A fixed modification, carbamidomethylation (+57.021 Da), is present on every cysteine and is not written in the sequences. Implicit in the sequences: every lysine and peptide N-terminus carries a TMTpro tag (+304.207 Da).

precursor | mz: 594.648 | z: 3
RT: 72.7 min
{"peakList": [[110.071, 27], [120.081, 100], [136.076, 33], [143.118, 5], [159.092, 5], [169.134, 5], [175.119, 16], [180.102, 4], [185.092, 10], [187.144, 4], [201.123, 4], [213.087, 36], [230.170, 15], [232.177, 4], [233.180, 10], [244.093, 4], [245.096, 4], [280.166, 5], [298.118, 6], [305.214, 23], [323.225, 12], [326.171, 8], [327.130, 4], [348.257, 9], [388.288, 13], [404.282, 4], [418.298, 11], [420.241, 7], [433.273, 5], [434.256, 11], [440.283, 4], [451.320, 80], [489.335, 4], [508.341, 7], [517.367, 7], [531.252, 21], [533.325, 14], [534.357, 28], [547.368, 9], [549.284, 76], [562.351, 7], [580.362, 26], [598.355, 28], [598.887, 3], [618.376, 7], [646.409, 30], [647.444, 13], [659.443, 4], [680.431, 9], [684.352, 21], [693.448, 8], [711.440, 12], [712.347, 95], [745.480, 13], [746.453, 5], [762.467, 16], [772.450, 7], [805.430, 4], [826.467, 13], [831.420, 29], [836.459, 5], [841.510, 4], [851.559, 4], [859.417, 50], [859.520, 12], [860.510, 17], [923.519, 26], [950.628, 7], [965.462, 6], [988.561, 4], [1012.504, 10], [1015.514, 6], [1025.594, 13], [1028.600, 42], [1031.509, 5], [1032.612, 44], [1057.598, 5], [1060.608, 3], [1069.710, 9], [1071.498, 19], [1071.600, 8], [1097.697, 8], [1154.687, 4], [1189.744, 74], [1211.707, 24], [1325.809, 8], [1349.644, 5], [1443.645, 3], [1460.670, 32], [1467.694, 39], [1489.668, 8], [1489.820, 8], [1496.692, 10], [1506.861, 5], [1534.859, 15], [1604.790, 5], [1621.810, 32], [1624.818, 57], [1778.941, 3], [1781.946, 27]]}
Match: EDYFPDLM[Oxidation]K
Est. probability: 0.99
Runners-up: -
Elemental formula: C69[13C]14H126N12[15N]4O24S
Share of listed intensity explained: 41%
Bonds covered: 8 of 8
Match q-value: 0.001
Protein: Actin-histidine N-methyltransferase (Setd3, G3V6U9)
Neutral mass: 1780.922 Da
Identified fragments: F immonium = 120.081; Y immonium = 136.076; whole tag = 305.214; PDL internal = 326.171; b1 = 434.256; y1 = 451.320; y2-CH4SO = 534.357; b2 = 549.284; y2 = 598.355; y3-CH4SO = 647.444; a3 = 684.352; y3 = 711.440; b3 = 712.347; y4-CH4SO = 762.467; y4 = 826.467; a4 = 831.420; b4 = 859.417; y5-CH4SO = 859.520; y5 = 923.519; b6 = 1071.498

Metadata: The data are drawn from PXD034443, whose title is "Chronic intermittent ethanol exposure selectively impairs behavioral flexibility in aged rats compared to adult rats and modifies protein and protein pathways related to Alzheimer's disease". This sample is of Rattus norvegicus origin. Conditions of this sample: material: hippocampus; time: aged (70 weeks old at start); tmt mix: ethanol gavage and water gavage rats; fraction: 22. The peptides result from digestion with trypsin. Instrument of acquisition: Q Exactive HF.